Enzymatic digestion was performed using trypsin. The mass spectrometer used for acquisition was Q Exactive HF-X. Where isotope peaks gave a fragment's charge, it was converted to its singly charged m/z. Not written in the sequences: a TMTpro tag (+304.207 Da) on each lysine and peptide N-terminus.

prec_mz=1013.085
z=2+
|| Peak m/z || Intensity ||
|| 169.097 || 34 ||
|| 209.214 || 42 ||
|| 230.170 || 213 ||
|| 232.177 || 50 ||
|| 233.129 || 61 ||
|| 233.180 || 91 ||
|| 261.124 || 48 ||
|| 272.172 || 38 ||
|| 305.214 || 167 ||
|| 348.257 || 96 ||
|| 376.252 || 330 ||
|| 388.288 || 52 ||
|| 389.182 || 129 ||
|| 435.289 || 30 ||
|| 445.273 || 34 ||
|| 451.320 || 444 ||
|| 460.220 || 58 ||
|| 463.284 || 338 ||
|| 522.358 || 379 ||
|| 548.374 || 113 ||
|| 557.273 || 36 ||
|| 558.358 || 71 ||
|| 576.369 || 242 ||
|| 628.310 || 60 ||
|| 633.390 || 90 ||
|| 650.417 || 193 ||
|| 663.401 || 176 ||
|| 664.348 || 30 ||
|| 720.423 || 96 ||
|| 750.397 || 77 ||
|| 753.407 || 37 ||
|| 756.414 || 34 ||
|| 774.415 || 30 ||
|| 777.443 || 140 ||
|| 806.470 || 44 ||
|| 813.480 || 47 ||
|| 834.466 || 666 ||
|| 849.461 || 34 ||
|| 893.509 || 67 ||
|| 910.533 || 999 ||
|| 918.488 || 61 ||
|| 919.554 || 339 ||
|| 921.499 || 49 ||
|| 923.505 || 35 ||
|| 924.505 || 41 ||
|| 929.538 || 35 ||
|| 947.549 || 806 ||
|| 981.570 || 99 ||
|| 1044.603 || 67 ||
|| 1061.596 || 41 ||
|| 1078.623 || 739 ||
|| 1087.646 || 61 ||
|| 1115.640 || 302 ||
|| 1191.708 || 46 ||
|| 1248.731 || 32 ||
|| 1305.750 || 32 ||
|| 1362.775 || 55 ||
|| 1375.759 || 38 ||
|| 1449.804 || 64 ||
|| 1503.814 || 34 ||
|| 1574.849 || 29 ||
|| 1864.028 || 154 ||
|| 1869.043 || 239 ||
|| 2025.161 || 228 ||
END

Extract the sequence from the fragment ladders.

The neutral mass calculated from the precursor m/z 1013.085 and charge 2+ is 2024.155 Da.

Take water plus a proton (19.018) as the start and read the y series from the C-terminus:
y1 451.320: +432.302 = K(+304.21)
y2 522.358: +71.038 = A
y3 650.417: +128.059 = Q
y4 813.480: +163.063 = Y
y5 910.533: +97.053 = P
y6 981.570: +71.037 = A
y7 1078.623: +97.053 = P
y8 1191.708: +113.085 = L/I
y9 1248.731: +57.023 = G
y10 1305.750: +57.019 = G
y11 1362.775: +57.025 = G
y12 1449.804: +87.029 = S
Last y ion to whole peptide (MH+): 575.36 = residues not identified by this step

In the b series, reading runs from the N-terminus and begins at a proton (1.007):
b1 376.252: +375.245 = A with the terminal +304.21
b2 463.284: +87.032 = S
b3 576.369: +113.085 = L/I
b4 663.401: +87.032 = S
b5 720.423: +57.022 = G
b6 777.443: +57.020 = G
b7 834.466: +57.023 = G
b8 947.549: +113.083 = L/I
b9 1044.603: +97.054 = P
b10 1115.640: +71.037 = A
b12 1375.759: +260.119 = a gap that fits L/I + M(+15.99), or P + Y (order open)
b13 1503.814: +128.055 = Q
b14 1574.849: +71.035 = A
From the end of the b ladder to the whole peptide (MH+, less water): 432.30 = K(+304.21)

Assigned peptide ASISGGGLPAPYQAK, theoretical mass 2024.155 Da. Telling L from I takes more than these masses.

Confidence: 0.99
Peaks accounted for:
451.32  y1
522.36  y2
650.42  y3
813.48  y4
910.53  y5
981.57  y6
1078.62  y7
1191.71  y8
1248.73  y9
1305.75  y10
1362.78  y11
1449.80  y12
376.25  b1
463.28  b2
576.37  b3
663.40  b4
720.42  b5
777.44  b6
834.47  b7
947.55  b8
1044.60  b9
1115.64  b10
1375.76  b12
1503.81  b13
1574.85  b14
633.39  y3-NH3
893.51  y5-NH3
1061.60  y7-NH3
445.27  b2-H2O
558.36  b3-H2O
929.54  b8-H2O
348.26  a1
435.29  a2
548.37  a3
806.47  a7
919.55  a8
1087.65  a10
2025.16  precursor
169.10  PA internal
233.13  PY-CO internal
261.12  PY internal
389.18  PYQ internal
460.22  APYQ internal
557.27  PAPYQ internal
628.31  PAPYQA internal
305.21  whole tag